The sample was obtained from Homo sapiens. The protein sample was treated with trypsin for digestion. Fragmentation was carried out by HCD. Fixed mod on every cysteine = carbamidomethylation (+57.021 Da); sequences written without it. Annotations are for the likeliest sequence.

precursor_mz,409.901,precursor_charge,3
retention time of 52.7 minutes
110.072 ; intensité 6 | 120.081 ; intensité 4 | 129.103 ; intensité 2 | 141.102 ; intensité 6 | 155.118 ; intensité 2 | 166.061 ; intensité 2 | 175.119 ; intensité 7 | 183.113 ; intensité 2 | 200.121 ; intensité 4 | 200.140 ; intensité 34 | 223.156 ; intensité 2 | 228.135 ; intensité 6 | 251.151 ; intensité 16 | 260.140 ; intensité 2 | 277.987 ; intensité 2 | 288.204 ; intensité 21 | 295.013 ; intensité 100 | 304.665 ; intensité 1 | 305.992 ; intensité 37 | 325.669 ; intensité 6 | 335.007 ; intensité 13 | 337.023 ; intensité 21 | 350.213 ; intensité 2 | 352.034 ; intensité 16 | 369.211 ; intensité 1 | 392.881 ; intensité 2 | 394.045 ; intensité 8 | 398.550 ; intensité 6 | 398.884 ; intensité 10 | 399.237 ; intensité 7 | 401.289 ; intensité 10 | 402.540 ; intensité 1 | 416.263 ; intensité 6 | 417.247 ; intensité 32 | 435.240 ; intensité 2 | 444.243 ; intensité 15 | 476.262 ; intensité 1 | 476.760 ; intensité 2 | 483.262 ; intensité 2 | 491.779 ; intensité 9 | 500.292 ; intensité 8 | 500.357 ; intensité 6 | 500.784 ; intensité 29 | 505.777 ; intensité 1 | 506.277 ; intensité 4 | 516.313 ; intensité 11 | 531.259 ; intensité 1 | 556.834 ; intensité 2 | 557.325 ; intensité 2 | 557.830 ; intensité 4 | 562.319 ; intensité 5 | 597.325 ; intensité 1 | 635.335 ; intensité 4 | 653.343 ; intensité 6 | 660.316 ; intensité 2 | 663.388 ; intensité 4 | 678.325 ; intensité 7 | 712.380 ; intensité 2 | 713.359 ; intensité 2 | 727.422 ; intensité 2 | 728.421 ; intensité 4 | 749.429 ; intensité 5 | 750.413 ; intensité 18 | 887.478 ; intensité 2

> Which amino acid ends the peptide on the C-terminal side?
Arginine (R)

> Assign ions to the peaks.
175.12 is y1 | 288.20 is y2 | 417.25 is y3 | 516.31 is y4 | 663.39 is y5 | 750.41 is y6 | 887.48 is y7 | 444.24 is y7++ | 500.78 is y8++ | 557.33 is y9++ | 228.14 is b2 | 712.38 is b6 | 399.24 is y3-H2O | 435.24 is y7-H2O++ | 491.78 is y8-H2O++ | 200.14 is a2 | 110.07 is imm. H | 120.08 is imm. F

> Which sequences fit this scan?
NILHSFVQ[Deamidated]LR, probability 0.99